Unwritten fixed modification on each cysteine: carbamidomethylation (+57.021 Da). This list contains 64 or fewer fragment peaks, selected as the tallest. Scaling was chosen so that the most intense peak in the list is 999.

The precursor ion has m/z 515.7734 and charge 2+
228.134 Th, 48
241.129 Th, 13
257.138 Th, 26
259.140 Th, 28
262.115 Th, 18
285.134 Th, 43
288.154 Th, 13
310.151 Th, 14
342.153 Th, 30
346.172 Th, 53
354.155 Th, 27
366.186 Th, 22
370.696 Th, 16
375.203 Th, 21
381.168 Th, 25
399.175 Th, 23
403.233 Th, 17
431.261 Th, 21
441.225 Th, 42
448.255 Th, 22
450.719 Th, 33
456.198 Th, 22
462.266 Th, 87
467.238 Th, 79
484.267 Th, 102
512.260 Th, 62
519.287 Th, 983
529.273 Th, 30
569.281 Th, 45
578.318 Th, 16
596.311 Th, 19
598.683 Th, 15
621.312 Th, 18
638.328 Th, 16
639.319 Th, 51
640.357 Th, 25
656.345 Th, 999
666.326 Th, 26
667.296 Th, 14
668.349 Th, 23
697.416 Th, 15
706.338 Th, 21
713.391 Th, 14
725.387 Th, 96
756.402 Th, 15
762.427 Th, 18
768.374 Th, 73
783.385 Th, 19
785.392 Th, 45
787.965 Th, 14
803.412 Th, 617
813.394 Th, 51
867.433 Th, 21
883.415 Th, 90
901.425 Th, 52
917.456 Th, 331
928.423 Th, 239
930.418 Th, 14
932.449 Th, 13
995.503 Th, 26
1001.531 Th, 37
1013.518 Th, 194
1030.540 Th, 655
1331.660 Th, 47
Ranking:
  LNFHGVSTR (confidence 99%)
Modified residues: none
Chemical formula: C45H71N15O13
Precursor error: -3.2 ppm
Intensity explained: 74%
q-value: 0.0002
Protein: L-threonine 3-dehydrogenase, mitochondrial (Tdh, Q8K3F7)
Residues: 360-368
Observed mass: 1029.532 Da
What each peak is:
228.134 Th, 48 = b2
241.129 Th, 13 = ?
257.138 Th, 26 = internal-FH-CO
259.140 Th, 28 = y2-NH3
262.115 Th, 18 = ?
285.134 Th, 43 = internal-FH
288.154 Th, 13 = internal-VST
310.151 Th, 14 = ?
342.153 Th, 30 = internal-FHG
346.172 Th, 53 = y3-NH3
354.155 Th, 27 = ?
366.186 Th, 22 = ?
370.696 Th, 16 = ?
375.203 Th, 21 = b3
381.168 Th, 25 = ?
399.175 Th, 23 = internal-NFH
403.233 Th, 17 = ?
431.261 Th, 21 = ?
441.225 Th, 42 = internal-FHGV
448.255 Th, 22 = ?
450.719 Th, 33 = y8-NH3^2+
456.198 Th, 22 = internal-NFHG
462.266 Th, 87 = y4
467.238 Th, 79 = ?
484.267 Th, 102 = a4
512.260 Th, 62 = b4
519.287 Th, 983 = y5
529.273 Th, 30 = ?
569.281 Th, 45 = b5
578.318 Th, 16 = ?
596.311 Th, 19 = ?
598.683 Th, 15 = ?
621.312 Th, 18 = ?
638.328 Th, 16 = ?
639.319 Th, 51 = y6-NH3
640.357 Th, 25 = a6
656.345 Th, 999 = y6
666.326 Th, 26 = ?
667.296 Th, 14 = ?
668.349 Th, 23 = b6
697.416 Th, 15 = ?
706.338 Th, 21 = ?
713.391 Th, 14 = ?
725.387 Th, 96 = ?
756.402 Th, 15 = ?
762.427 Th, 18 = ?
768.374 Th, 73 = ?
783.385 Th, 19 = ?
785.392 Th, 45 = ?
787.965 Th, 14 = ?
803.412 Th, 617 = y7
813.394 Th, 51 = ?
867.433 Th, 21 = ?
883.415 Th, 90 = ?
901.425 Th, 52 = ?
917.456 Th, 331 = y8
928.423 Th, 239 = ?
930.418 Th, 14 = ?
932.449 Th, 13 = ?
995.503 Th, 26 = ?
1001.531 Th, 37 = ?
1013.518 Th, 194 = ?
1030.540 Th, 655 = prec
1331.660 Th, 47 = ?

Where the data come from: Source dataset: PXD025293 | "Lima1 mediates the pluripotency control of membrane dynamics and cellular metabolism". Organism of origin: Mus musculus. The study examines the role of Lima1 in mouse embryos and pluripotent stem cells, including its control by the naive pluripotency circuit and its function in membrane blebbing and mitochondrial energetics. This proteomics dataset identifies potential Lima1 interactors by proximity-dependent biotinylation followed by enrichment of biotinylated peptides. Proximity-biotinylated lysates (1 mg) digested with LysC/trypsin; biotinylated peptides enriched with anti-biotin antibody beads; C18 Stage tips; nanoElute C18 90 min gradient; timsTOF Pro positive mode PASEF. Experimental condition: treatment: proximity-dependent biotinylation of Lima1 interactors; extract: anti-biotin antibody enrichment of biotinylated peptides. Protein cleavage by trypsin. MS/MS acquired on timsTOF Pro. The peak lists were processed by MaxQuant, which moves fragments of known charge to their 1+ m/z.